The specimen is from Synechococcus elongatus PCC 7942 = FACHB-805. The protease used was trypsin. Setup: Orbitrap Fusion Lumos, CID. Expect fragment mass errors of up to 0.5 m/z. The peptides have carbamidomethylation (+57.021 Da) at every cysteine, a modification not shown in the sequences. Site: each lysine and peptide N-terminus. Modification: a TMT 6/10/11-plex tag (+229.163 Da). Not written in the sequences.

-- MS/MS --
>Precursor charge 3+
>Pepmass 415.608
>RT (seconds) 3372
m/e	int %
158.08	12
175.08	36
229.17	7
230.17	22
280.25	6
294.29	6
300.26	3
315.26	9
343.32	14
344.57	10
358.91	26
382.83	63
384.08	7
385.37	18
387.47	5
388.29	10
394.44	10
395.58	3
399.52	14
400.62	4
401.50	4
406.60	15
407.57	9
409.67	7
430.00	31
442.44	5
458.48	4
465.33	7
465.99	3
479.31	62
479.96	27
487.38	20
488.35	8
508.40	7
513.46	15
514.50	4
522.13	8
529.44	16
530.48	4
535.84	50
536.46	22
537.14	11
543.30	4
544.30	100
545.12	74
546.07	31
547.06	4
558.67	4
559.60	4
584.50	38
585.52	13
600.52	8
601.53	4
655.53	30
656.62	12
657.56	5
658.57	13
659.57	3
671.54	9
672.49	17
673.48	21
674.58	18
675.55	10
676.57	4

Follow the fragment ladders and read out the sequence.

At charge 3+, a precursor m/z of 415.608 gives a neutral mass of 1243.802 Da.

y ladder, starting at 19.018 for water plus a proton, read from the C-terminus:
y1 175.08: +156.06 = R
y3 387.47: +212.39 = a gap (could be D + P, or L/I + V, in either order)
y4 458.48: +71.01 = A
y5 529.44: +70.96 = A
y6 658.57: +129.13 = E
Between the last y ion and the whole peptide (MH+): 586.24 = K(+229.16) with the terminal +229.16

These singly charged ions give only part of the sequence: KEAA[212.39]R.

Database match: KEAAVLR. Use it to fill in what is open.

212.39 = VL (calculated 212.152)
Whole peptide: calculated 1243.802 Da, measured 1243.802.

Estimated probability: 99%
Fragment assignments: 158.08 [y1-NH3], 175.08 [y1], 358.91 [b2 2+], 387.47 [y3], 394.44 [b3 2+], 430.00 [b4 2+], 458.48 [y4], 479.31 [b5 2+], 529.44 [y5], 530.48 [y5 iso1], 535.84 [b6 2+], 559.60 [a1], 658.57 [y6], 659.57 [y6 iso1]